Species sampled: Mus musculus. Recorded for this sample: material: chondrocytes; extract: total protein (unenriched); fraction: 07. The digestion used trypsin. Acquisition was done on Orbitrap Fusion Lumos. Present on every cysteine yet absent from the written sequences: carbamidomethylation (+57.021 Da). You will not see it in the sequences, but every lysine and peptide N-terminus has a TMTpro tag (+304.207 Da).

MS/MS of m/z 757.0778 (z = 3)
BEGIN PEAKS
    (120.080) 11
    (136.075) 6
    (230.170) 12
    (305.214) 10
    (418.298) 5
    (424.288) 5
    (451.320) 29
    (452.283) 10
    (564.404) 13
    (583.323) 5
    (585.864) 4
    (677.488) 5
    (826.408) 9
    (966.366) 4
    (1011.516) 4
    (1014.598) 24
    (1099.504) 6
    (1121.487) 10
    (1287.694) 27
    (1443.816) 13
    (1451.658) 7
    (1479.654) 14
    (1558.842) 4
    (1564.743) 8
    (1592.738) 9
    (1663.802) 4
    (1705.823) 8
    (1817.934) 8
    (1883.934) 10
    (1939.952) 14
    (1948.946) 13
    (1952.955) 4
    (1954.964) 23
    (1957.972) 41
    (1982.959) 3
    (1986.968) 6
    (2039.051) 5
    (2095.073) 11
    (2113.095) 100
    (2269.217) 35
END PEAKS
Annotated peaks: 451.320 = y1, 564.404 = y2, 677.488 = y3, 1443.816 = y10, 1558.842 = y11, 1817.934 = y13, 452.283 = b1, 583.323 = b2, 826.408 = b4, 1121.487 = b7, 1479.654 = b10, 1592.738 = b11, 1705.823 = b12, 424.288 = a1, 1451.658 = a10, 1564.743 = a11, 2269.217 = parent, 120.080 = imm(F), 305.214 = intact tag
First choice: FMQDASDVMQLLLK and a sodium ion in place of a proton (+21.982 Da), position not fixed by the fragments - 0.90
Species: Mus musculus; Neutral mass: 2268.212 Da